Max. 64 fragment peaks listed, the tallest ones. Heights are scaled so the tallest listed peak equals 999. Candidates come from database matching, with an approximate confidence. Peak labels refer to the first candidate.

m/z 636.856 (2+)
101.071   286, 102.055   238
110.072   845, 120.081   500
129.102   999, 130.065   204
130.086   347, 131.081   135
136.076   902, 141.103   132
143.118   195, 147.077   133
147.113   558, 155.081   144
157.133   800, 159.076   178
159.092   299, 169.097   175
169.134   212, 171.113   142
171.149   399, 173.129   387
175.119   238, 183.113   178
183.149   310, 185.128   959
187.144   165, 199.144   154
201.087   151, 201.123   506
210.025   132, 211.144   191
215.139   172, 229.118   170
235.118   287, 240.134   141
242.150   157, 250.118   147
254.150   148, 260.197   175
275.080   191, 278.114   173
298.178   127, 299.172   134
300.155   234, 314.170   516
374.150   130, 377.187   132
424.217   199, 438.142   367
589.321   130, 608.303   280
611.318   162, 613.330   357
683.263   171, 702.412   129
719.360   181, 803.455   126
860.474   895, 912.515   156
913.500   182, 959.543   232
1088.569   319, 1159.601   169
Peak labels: 147.113 y1; 589.321 y5; 702.412 y6; 803.455 y7; 860.474 y8; 959.543 y9; 1088.569 y10; 1159.601 y11; 185.128 b2; 314.170 b3; 129.102 y1-H2O; 130.086 y1-NH3; 201.123 y2-NH3; 157.133 a2; 300.155 int AEV; 102.055 imm. E
Peptide call: LAEVGTLEEIAK [almost certain]
Modified residues: none | Elemental formula: C56H97N13O20 | Monoisotopic mass: 1271.6973 Da | Intensity explained: 39% | Bonds covered: 8 of 11 | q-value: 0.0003 | Observed mass: 1271.697 Da | Order not fixed by the main ion series: E8-A11

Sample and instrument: Enzyme used for proteolysis: trypsin. Where isotope peaks gave a fragment's charge, it was converted to its singly charged m/z.